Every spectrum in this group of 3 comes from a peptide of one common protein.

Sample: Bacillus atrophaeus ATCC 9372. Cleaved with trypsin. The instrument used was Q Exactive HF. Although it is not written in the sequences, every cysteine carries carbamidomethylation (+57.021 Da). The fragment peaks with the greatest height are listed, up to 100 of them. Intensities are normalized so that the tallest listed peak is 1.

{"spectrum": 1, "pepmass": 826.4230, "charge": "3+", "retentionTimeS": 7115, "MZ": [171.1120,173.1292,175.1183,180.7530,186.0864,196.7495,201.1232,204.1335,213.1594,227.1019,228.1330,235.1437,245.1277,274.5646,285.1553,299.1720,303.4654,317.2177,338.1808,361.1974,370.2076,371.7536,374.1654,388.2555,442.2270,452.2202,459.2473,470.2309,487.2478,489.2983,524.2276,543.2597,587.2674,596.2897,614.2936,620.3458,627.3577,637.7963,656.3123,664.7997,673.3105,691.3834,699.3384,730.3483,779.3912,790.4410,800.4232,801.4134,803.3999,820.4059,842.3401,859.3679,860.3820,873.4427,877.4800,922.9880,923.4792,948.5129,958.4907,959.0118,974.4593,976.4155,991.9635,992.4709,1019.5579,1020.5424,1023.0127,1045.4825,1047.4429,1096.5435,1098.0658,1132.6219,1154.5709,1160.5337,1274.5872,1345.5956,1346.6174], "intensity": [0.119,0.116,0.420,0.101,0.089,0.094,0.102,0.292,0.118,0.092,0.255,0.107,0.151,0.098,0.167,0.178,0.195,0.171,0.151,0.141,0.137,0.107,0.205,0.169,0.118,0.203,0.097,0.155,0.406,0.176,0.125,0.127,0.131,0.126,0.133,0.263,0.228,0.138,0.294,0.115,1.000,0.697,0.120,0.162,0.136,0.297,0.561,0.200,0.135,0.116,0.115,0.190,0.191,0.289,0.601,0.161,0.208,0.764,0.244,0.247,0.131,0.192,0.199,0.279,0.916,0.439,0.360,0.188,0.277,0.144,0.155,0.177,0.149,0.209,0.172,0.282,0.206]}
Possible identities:
* ATSNICSNQALNALAASVAMTALGK (prob. 99%)
Peak assignments:
y2: 204.1335
internal ALN: 299.1720
y3: 317.2177
internal ALNA: 370.2076
b4: 374.1654
y4: 388.2555
b5-17: 470.2309
b5: 487.2478
y5: 489.2983
y6: 620.3458
y7: 691.3834
y8: 790.4410
prec-18^3: 820.4059
y9: 877.4800
y10: 948.5129
b9: 976.4155
y11: 1019.5579
b10: 1047.4429
y12: 1132.6219
b11: 1160.5337
b12: 1274.5872
b13: 1345.5956

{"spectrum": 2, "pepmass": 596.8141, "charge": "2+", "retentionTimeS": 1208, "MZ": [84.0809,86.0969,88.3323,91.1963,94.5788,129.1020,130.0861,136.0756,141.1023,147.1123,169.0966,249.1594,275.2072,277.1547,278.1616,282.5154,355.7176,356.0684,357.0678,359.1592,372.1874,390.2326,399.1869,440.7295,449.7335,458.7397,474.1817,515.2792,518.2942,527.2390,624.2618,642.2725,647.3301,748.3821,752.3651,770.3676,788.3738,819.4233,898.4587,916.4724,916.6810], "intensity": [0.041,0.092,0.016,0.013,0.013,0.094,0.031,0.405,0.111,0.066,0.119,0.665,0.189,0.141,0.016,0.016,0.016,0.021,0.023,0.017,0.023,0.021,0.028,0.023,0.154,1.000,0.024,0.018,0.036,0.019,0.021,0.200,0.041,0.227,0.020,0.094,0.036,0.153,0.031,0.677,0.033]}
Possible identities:
* YLPATEQDKK (prob. 99%)
Peak assignments:
K-17 immonium: 84.0809
L/I immonium: 86.0969
y1-18: 129.1020
y1-17: 130.0861
Y immonium: 136.0756
internal PA-28: 141.1023
y1: 147.1123
internal PA: 169.0966
a2: 249.1594
y2: 275.2072
b2: 277.1547
internal QDK: 372.1874
y3: 390.2326
internal PATE: 399.1869
y8-18^2: 449.7335
y8^2: 458.7397
internal TEQD: 474.1817
y9^2: 515.2792
y4: 518.2942
internal PATEQD: 642.2725
y5: 647.3301
y6: 748.3821
y7: 819.4233
y8-18: 898.4587
y8: 916.4724

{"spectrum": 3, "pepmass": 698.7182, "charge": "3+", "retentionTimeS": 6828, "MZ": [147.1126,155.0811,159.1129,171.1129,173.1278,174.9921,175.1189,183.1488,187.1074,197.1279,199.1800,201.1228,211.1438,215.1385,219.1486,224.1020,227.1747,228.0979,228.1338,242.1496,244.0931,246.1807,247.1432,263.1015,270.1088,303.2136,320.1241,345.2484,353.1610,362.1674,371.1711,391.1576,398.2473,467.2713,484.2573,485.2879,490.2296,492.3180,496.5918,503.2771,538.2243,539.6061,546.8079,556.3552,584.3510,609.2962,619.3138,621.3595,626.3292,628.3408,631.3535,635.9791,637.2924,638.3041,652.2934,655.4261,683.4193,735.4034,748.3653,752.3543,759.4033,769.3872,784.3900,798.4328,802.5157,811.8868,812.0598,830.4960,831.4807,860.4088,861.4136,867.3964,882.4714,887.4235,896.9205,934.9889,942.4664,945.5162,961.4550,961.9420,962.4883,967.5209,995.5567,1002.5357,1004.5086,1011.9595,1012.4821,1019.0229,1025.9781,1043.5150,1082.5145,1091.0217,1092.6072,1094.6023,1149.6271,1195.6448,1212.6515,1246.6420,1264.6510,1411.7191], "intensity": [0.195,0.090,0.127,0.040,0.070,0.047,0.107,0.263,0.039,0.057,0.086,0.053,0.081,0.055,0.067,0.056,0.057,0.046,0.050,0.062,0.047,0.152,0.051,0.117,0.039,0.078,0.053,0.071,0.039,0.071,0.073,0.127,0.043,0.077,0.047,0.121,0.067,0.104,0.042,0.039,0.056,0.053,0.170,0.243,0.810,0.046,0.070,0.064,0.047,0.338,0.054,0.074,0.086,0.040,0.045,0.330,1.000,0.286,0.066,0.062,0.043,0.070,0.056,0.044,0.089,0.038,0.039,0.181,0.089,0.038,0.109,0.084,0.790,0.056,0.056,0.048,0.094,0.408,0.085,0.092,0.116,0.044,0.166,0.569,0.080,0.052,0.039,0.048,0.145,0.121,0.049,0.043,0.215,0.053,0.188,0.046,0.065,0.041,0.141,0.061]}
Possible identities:
* RAGLSVVFDGPIFNEFVVK (prob. 99%)
Peak assignments:
y1: 147.1126
internal GP: 155.0811
internal SV-28: 159.1129
internal GL: 171.1129
y3^2: 173.1278
internal PI-28: 183.1488
internal SV: 187.1074
internal LS: 201.1228
internal PI: 211.1438
internal VF-28: 219.1486
internal AGL: 242.1496
internal NE: 244.0931
y2: 246.1807
internal VF: 247.1432
internal FD: 263.1015
internal DGP: 270.1088
internal FDG: 320.1241
y3: 345.2484
internal FNE: 391.1576
b4: 398.2473
b5-18: 467.2713
b5: 485.2879
internal NEFV: 490.2296
y4: 492.3180
y9^2: 546.8079
a6: 556.3552
b6: 584.3510
y5: 621.3595
a7: 655.4261
b7: 683.4193
y6: 735.4034
internal PIFNEF: 748.3653
y7: 882.4714
b9: 945.5162
y8: 995.5567
b10: 1002.5357
y9: 1092.6072
y10: 1149.6271
b12-17: 1195.6448
y11-18: 1246.6420
y11: 1264.6510
y12: 1411.7191

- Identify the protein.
  Probable glycine dehydrogenase (decarboxylating) subunit 1 (gcvPA, A0ABN3ZAU8).

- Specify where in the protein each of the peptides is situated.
  YLPATEQDKK (5-14), ATSNICSNQALNALAASVAMTALGK (324-348), RAGLSVVFDGPIFNEFVVK (371-389).

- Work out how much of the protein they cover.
  Together they cover 54 out of 448 residues (12%).